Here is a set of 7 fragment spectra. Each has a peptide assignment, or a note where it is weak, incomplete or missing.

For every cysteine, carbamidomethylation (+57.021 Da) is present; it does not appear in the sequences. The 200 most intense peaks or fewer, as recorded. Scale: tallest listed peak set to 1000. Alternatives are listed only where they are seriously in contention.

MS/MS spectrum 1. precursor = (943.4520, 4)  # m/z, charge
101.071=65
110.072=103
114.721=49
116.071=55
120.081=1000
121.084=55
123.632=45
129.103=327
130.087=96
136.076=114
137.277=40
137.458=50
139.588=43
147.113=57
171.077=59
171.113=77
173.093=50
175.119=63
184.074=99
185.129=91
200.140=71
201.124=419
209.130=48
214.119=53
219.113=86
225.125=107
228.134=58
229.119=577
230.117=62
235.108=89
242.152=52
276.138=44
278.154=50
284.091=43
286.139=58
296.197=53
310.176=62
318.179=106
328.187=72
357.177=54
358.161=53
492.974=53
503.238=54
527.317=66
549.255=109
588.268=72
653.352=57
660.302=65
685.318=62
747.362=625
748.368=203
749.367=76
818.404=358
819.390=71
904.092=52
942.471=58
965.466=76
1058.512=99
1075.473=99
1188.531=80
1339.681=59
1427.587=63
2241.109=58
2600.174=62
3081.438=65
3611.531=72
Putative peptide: DLVETGDEVTKIEGVFSGTMSFLFNSFAPTSGSGGGK with an M+2 precursor
ID confidence: 0.35
Runners-up: DLVETGDEVTKIEGVFSGTMSFLFN(deam)SFAPTSGSGGGK with an M+1 precursor (confidence 0.20)
A deamidated peptide is hard to tell from a heavier isotope of the unmodified one.
Matched peaks (best match):
m/z 120.08: Imm-F
m/z 747.36: y9
m/z 229.12: b2
m/z 201.12: a2
m/z 818.40: y10
m/z 129.10: y1-H2O
m/z 748.37: y9 M+1
m/z 549.26: y7
m/z 318.18: y4
m/z 130.09: y1-NH3
m/z 235.11: int(FS)
m/z 219.11: int(FA)
m/z 749.37: y9 M+2
m/z 965.47: y11
m/z 328.19: b3
m/z 310.18: b3-H2O
m/z 286.14: int(EGV)
m/z 147.11: y1
m/z 121.08: Imm-F M+1
m/z 357.18: int(APTS)

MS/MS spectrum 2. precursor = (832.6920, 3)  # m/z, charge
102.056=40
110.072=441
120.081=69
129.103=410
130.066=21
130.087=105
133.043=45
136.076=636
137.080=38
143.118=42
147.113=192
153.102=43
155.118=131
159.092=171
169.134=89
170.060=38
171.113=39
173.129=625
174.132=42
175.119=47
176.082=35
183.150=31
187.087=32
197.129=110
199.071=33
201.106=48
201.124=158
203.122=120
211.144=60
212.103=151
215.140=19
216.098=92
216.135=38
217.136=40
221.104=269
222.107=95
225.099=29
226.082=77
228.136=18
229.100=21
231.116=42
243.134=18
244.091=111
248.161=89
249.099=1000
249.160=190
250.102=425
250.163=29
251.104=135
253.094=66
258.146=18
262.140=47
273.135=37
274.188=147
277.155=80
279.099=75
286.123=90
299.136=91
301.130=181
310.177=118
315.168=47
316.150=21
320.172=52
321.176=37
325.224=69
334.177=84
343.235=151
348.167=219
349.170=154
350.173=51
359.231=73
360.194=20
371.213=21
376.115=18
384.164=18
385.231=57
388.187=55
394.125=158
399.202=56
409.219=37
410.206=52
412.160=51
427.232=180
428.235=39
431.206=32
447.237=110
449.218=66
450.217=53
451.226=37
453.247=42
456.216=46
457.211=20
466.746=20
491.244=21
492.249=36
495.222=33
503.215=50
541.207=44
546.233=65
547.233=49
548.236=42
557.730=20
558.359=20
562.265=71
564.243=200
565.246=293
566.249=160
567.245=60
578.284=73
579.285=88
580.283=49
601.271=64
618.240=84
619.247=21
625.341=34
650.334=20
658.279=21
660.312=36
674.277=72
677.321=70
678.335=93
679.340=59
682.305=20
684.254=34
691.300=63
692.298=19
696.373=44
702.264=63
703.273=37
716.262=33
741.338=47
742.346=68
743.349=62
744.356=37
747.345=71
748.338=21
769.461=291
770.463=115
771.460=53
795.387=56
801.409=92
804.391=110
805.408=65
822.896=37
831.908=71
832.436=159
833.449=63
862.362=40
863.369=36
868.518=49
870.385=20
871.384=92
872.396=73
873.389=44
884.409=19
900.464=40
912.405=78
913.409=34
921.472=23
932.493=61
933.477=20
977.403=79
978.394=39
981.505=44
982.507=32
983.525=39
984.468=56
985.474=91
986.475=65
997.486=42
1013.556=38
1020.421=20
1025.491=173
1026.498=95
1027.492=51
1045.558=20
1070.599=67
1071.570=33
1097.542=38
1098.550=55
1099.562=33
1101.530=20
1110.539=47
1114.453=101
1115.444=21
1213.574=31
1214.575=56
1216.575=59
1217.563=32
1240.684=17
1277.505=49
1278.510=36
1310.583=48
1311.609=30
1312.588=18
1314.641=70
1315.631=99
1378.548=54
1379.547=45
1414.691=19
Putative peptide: SLNEEGGWMITYHDDSGFGHDK with an M+1 precursor
ID confidence: 0.98
Formula: C108H151N29O38S
Matched peaks:
m/z 136.08: Imm-Y
m/z 173.13: a2
m/z 110.07: Imm-H
m/z 129.10: y1-H2O
m/z 147.11: y1
m/z 301.13: int(GGW)
m/z 159.09: Imm-W
m/z 201.12: b2
m/z 244.09: int(EGG)
m/z 130.09: y1-NH3
m/z 1114.45: y10
m/z 977.40: y9
m/z 226.08: int(EGG-H2O)
m/z 747.35: y7
m/z 120.08: Imm-F
m/z 399.20: y3
m/z 1378.55: y12
m/z 1277.51: y11
m/z 262.14: y2
m/z 315.17: b3
m/z 456.22: y4
m/z 1379.55: y12 M+1
m/z 174.13: a2 M+1
m/z 102.06: Imm-E
m/z 862.36: y8
m/z 137.08: Imm-Y M+1
m/z 1278.51: y11 M+1
m/z 660.31: y6
m/z 863.37: y8 M+1
m/z 557.73: y10^2
m/z 1020.42: b18^2

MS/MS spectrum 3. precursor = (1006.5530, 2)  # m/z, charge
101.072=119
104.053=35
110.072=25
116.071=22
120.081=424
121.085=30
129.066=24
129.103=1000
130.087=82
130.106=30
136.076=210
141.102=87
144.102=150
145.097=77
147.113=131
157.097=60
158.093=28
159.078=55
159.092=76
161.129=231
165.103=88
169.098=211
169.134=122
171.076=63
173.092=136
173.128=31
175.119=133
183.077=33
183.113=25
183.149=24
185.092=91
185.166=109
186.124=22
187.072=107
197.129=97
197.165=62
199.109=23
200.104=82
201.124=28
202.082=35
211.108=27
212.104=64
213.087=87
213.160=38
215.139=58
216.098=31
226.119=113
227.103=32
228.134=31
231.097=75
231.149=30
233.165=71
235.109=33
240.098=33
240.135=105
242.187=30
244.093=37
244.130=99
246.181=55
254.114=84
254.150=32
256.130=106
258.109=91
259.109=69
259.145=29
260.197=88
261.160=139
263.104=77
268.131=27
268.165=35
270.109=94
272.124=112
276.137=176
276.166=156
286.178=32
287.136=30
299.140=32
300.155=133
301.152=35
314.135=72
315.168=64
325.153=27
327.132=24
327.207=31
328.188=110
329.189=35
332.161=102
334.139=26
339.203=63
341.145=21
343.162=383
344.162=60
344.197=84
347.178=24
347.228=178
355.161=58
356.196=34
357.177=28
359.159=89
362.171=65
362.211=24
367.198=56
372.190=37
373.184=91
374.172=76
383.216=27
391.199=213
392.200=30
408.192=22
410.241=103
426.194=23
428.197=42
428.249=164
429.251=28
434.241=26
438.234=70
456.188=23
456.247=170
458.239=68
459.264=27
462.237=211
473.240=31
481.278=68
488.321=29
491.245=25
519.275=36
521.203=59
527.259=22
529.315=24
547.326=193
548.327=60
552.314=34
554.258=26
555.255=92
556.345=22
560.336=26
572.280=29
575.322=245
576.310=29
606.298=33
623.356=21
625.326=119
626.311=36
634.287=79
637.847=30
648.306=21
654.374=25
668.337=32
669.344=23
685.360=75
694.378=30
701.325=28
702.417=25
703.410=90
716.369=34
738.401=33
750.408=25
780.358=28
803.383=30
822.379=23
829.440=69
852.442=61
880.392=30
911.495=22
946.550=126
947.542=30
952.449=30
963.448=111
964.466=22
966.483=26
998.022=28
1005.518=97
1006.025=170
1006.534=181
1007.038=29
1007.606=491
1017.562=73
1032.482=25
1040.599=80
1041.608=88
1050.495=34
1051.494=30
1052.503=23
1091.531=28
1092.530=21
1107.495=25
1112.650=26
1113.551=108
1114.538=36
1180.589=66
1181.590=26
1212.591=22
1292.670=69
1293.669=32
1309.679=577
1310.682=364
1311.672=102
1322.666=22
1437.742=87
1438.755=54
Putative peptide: none found

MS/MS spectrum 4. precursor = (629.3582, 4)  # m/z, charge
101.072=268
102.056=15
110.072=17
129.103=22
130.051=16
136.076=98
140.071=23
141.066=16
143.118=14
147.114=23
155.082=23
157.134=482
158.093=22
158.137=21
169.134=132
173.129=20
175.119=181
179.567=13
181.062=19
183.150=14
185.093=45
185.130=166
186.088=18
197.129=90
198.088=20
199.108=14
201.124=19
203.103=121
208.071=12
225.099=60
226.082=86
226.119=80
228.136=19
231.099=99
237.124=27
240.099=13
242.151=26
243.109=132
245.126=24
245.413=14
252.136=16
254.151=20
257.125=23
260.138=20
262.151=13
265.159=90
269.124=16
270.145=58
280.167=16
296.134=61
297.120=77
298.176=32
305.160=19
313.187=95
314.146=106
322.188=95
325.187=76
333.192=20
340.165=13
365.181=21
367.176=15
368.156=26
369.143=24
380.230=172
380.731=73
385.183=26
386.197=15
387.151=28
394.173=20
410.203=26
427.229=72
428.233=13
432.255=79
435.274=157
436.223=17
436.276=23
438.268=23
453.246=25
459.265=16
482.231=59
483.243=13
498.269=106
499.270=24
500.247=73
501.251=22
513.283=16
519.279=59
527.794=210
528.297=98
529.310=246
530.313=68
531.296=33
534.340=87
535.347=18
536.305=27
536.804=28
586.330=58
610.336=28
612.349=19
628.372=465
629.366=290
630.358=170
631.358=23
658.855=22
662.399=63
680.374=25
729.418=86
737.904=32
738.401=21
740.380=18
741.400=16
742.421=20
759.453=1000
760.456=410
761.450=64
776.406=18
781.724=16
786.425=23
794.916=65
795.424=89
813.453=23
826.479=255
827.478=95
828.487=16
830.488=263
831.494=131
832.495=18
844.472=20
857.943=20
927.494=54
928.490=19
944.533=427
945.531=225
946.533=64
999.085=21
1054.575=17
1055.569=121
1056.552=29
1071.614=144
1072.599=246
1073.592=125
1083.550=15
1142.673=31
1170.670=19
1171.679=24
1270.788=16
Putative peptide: TESSLPGHLRPSVINVPVTPGISR with an M+1 precursor
ID confidence: 0.80
Runners-up: TESSLPGHLRPSVIN(deam)VPVTPGISR (confidence 0.05)
A deamidated peptide is hard to tell from a heavier isotope of the unmodified one.
Matched peaks (best match):
m/z 826.48: y8
m/z 529.31: y5
m/z 175.12: y1
m/z 203.10: a2
m/z 231.10: b2
m/z 827.48: y8 M+1
m/z 265.16: y5^2
m/z 795.42: b15^2 M+1
m/z 729.42: y7
m/z 432.26: y4
m/z 530.31: y5 M+1
m/z 794.92: b15^2
m/z 737.90: b14^2
m/z 387.15: b4-H2O
m/z 245.13: y2-NH3
m/z 786.43: b15-NH3^2
m/z 158.09: y1-NH3
m/z 738.40: b14^2 M+1
m/z 844.47: b16^2
m/z 612.35: y6-H2O
m/z 110.07: Imm-H
m/z 828.49: y8 M+2
m/z 102.06: Imm-E
m/z 262.15: y2

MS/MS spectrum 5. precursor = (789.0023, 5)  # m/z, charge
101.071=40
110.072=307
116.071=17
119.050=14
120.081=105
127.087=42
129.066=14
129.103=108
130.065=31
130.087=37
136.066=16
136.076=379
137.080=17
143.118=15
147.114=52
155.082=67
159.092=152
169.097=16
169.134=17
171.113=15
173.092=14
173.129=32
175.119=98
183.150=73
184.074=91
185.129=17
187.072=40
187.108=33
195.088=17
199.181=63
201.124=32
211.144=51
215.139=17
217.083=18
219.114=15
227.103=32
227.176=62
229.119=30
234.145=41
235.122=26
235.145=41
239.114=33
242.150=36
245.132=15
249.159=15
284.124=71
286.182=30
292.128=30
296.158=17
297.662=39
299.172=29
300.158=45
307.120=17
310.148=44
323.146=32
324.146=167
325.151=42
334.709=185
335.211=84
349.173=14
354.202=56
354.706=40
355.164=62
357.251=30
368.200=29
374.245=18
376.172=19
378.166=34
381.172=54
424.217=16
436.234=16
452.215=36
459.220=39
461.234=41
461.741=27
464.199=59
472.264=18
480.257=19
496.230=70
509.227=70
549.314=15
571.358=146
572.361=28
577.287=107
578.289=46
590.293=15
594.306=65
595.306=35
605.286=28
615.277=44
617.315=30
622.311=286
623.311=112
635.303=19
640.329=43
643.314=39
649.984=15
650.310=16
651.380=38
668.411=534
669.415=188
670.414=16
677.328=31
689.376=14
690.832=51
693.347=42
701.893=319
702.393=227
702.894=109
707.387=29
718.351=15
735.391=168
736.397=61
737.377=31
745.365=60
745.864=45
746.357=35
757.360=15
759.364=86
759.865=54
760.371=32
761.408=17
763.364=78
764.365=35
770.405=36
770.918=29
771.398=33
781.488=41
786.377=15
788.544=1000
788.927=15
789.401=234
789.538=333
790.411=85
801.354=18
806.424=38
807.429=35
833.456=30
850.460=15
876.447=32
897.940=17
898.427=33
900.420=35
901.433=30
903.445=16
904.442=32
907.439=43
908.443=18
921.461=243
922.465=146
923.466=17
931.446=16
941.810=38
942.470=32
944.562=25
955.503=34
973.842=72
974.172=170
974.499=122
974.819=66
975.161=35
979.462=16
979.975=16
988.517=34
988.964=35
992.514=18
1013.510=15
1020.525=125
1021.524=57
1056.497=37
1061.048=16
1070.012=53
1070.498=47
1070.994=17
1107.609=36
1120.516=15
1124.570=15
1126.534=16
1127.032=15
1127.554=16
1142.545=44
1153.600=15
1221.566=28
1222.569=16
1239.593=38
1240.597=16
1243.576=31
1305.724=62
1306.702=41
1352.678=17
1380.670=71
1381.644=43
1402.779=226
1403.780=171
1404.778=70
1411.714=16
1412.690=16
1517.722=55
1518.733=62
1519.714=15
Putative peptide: WHGQLIADVPPGEAYWVLETHHPPTYYIPPSLVR with an M+2 precursor
ID confidence: 0.90
Formula: C188H268N46O48
Matched peaks:
m/z 668.41: y6
m/z 136.08: Imm-Y
m/z 701.89: y12^2
m/z 110.07: Imm-H
m/z 622.31: b5
m/z 921.46: b8
m/z 702.39: y12^2 M+1
m/z 1402.78: y12
m/z 669.42: y6 M+1
m/z 334.71: y6^2
m/z 1403.78: y12 M+1
m/z 974.17: y25^3 M+1
m/z 735.39: b6
m/z 324.15: b2
m/z 159.09: Imm-W
m/z 571.36: y5
m/z 922.47: b8 M+1
m/z 1020.53: b9
m/z 974.50: y25^3 M+2
m/z 623.31: b5 M+1
m/z 702.89: y12^2 M+2
m/z 175.12: y1
m/z 335.21: y6^2 M+1
m/z 183.15: int(IP-CO)
m/z 973.84: y25^3
m/z 284.12: int(PGE)
m/z 509.23: b4
m/z 1404.78: y12 M+2
m/z 155.08: int(PG)
m/z 199.18: int(LI-CO)
m/z 1305.72: y11
m/z 355.16: int(PGEA)
m/z 227.18: int(LI)
m/z 736.40: b6 M+1
m/z 1021.52: b9 M+1
m/z 381.17: b3
m/z 211.14: int(IP)
m/z 300.16: int(IAD)
m/z 615.28: int(PPGEAY)
m/z 325.15: b2 M+1
m/z 127.09: int(PG-CO)
m/z 461.23: b8^2
m/z 781.49: y7
m/z 187.07: int(AD)
m/z 101.07: Imm-Q
m/z 806.42: b7
m/z 651.38: y6-NH3
m/z 242.15: int(QL)
m/z 452.22: int(PPGEA)
m/z 807.43: b7 M+1
m/z 239.11: int(TH)
m/z 904.44: b8-NH3
m/z 323.15: int(HGQ)
m/z 201.12: int(SL)
m/z 173.13: int(SL-CO)
m/z 286.18: y5^2
m/z 299.17: int(GQL)
m/z 368.20: b6^2
m/z 572.36: y5 M+1
m/z 605.29: b5-NH3
m/z 944.56: y8
m/z 376.17: int(THH)
m/z 185.13: int(IA)
m/z 195.09: int(HG)
m/z 137.08: Imm-Y M+1
m/z 923.47: b8 M+2
m/z 761.41: y13-H2O^2
m/z 903.45: b8-H2O
m/z 1411.71: y24^2
m/z 436.23: int(HGQL)
m/z 670.41: y6 M+2

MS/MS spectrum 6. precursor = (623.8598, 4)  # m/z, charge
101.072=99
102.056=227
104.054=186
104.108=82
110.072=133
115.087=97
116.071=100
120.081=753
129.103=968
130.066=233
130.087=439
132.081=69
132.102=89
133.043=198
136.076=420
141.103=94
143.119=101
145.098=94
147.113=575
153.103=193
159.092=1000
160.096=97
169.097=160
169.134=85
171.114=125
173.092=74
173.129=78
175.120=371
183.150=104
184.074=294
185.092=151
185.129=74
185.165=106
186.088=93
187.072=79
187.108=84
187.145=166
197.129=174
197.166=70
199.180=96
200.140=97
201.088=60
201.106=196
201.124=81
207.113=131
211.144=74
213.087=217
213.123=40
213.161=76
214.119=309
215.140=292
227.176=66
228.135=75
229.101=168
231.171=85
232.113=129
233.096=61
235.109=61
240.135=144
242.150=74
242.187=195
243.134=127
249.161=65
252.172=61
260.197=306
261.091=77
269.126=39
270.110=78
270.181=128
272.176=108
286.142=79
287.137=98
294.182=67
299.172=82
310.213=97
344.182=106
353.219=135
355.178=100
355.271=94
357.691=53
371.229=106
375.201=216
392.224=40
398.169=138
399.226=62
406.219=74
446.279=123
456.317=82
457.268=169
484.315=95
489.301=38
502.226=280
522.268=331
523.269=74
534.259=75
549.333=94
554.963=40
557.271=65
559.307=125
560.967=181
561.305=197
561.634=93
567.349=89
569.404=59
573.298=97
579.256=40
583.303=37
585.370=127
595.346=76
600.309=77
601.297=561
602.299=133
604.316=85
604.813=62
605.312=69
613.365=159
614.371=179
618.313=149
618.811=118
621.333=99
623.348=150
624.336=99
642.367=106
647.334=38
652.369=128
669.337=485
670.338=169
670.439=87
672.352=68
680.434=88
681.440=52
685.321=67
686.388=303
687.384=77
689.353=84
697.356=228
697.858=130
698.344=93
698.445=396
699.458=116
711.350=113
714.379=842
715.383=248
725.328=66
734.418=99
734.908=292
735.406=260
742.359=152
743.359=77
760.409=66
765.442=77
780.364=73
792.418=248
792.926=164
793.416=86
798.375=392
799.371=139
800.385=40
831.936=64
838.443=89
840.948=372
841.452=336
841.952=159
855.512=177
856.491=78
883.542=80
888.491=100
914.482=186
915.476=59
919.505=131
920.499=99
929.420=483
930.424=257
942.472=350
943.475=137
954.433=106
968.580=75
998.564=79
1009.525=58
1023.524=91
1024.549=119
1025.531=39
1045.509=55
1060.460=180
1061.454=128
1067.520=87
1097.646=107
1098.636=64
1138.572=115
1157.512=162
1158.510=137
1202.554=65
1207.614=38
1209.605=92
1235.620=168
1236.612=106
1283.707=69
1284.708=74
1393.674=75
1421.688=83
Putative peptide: IKITLELPDGQWVDRLPAWIK with an M+1 precursor
ID confidence: 0.99
Formula: C118H187N29O30
Matched peaks:
m/z 159.09: Imm-W
m/z 129.10: y1-H2O
m/z 147.11: y1
m/z 130.09: y1-NH3
m/z 698.45: b6
m/z 840.95: y14^2
m/z 841.45: y14^2 M+1
m/z 260.20: y2
m/z 734.91: y12^2
m/z 735.41: y12^2 M+1
m/z 792.42: y13^2
m/z 102.06: Imm-E
m/z 561.31: y14^3 M+1
m/z 242.19: b2
m/z 560.97: y14^3
m/z 614.37: y5
m/z 457.27: int(ITLE)
m/z 792.93: y13^2 M+1
m/z 841.95: y14^2 M+2
m/z 398.17: int(PDGQ)
m/z 446.28: y3
m/z 1097.65: y9
m/z 344.18: int(TLE)
m/z 642.37: y10^2
m/z 355.18: int(PAW)
m/z 888.49: y15-H2O^2
m/z 101.07: Imm-Q
m/z 160.10: Imm-W M+1
m/z 549.33: y9^2
m/z 355.27: b3
m/z 561.63: y14^3 M+2
m/z 680.43: b6-H2O
m/z 169.13: b3-H2O^2
m/z 456.32: b4
m/z 299.17: y5-NH3^2
m/z 270.11: int(PDG)
m/z 831.94: y14-H2O^2
m/z 569.40: b5
m/z 681.44: b6-H2O M+1

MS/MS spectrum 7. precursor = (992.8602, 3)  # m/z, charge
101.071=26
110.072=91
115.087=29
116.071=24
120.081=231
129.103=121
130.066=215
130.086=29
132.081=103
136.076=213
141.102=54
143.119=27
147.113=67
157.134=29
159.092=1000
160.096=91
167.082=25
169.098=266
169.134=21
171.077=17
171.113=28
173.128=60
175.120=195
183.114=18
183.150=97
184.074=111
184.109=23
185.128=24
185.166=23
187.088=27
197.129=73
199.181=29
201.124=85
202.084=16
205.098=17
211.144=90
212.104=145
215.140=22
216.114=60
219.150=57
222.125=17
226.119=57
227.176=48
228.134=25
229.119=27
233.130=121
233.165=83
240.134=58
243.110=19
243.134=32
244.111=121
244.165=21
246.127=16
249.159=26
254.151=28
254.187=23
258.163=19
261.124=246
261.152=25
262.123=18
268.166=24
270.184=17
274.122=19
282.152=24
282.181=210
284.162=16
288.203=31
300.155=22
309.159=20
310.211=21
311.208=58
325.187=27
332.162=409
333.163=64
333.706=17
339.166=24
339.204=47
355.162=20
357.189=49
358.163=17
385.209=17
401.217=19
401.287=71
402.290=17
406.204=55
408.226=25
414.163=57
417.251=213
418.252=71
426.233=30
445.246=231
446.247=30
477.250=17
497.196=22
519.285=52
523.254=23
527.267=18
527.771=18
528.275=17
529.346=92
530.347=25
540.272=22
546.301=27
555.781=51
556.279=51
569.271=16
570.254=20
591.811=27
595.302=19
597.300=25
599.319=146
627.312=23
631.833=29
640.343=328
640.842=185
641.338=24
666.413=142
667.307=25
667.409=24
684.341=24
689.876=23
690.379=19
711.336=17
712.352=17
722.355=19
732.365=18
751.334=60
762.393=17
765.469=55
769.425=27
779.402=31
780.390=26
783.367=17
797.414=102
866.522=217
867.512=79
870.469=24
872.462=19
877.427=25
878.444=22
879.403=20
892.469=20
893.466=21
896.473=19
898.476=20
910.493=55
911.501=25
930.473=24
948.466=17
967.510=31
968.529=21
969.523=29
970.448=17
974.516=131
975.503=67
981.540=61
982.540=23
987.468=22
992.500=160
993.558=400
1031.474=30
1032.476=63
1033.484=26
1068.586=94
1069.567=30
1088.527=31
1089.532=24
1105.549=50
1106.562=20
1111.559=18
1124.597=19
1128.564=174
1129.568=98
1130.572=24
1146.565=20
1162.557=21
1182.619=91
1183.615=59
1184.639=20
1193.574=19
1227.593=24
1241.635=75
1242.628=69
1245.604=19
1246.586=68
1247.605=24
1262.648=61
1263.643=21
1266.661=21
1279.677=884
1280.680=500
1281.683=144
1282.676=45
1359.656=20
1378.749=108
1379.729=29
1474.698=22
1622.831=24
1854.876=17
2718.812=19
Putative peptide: YPAIPLSQNSGLLGWVPNSDTVHQLIR with an M+1 precursor
ID confidence: 0.85
Runners-up: YPAIPLSQN(deam)SGLLGWVPNSDTVHQLIR (confidence 0.15)
A deamidated peptide is hard to tell from a heavier isotope of the unmodified one.
Formula: C135H211N37O39
Matched peaks (best match):
m/z 159.09: Imm-W
m/z 1279.68: y11
m/z 1280.68: y11 M+1
m/z 332.16: b3
m/z 640.34: y11^2
m/z 169.10: int(PA)
m/z 261.12: b2
m/z 445.25: b4
m/z 866.52: y7
m/z 136.08: Imm-Y
m/z 417.25: a4
m/z 282.18: int(PAI)
m/z 175.12: y1
m/z 640.84: y11^2 M+1
m/z 1128.56: b11
m/z 212.10: int(PN)
m/z 1281.68: y11 M+2
m/z 666.41: y5
m/z 233.13: a2
m/z 1378.75: y12
m/z 1129.57: b11 M+1
m/z 183.15: int(IP-CO)
m/z 1068.59: y9
m/z 529.35: y4
m/z 110.07: Imm-H
m/z 1182.62: y10
m/z 160.10: Imm-W M+1
m/z 211.14: int(IP)
m/z 201.12: int(LS)
m/z 1241.64: b12
m/z 197.13: int(VP)
m/z 418.25: a4 M+1
m/z 401.29: y3
m/z 1242.63: b12 M+1
m/z 333.16: b3 M+1
m/z 1262.65: y11-NH3
m/z 981.54: y8
m/z 173.13: int(LS-CO)
m/z 1183.62: y10 M+1
m/z 414.16: int(PNSD)
m/z 765.47: y6
m/z 141.10: int(PA-CO)
m/z 227.18: int(LL)
m/z 1282.68: y11 M+3
m/z 288.20: y2
m/z 446.25: b4 M+1
m/z 426.23: int(PLSQ)
m/z 199.18: int(LL-CO)
m/z 157.13: int(AI-CO)
m/z 631.83: y11-NH3^2
m/z 171.11: int(GL)
m/z 325.19: y5-NH3^2
m/z 591.81: y10^2
m/z 143.12: int(GL-CO)
m/z 101.07: Imm-Q
m/z 530.35: y4 M+1
m/z 870.47: b8
m/z 185.13: int(AI)
m/z 1130.57: b11 M+2
m/z 641.34: y11^2 M+2
m/z 982.54: y8 M+1
m/z 184.11: int(PN-CO)
m/z 689.88: y12^2
m/z 627.31: int(PLSQNS)
m/z 169.13: int(VP-CO)
m/z 1263.64: y11-NH3 M+1
m/z 690.38: y12^2 M+1
m/z 243.11: b2-H2O
m/z 183.11: int(LS-H2O)
m/z 1111.56: b11-NH3
m/z 333.71: y5^2
m/z 402.29: y3 M+1
m/z 202.08: int(NS)

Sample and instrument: Source species: Neurospora crassa. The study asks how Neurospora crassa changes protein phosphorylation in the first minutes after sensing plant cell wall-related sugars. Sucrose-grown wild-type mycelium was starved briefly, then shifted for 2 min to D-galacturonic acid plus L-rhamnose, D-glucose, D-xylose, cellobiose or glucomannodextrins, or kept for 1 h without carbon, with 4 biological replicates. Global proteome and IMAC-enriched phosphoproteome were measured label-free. Experimental condition: strain: FGSC 2489; genotype: wild type; medium: Vogel's salts, pre-grown on 2% sucrose; treatment: cellobiose; dose: 0.5%; time: 2 minute. Proteolysis: trypsin. Acquired on Q Exactive.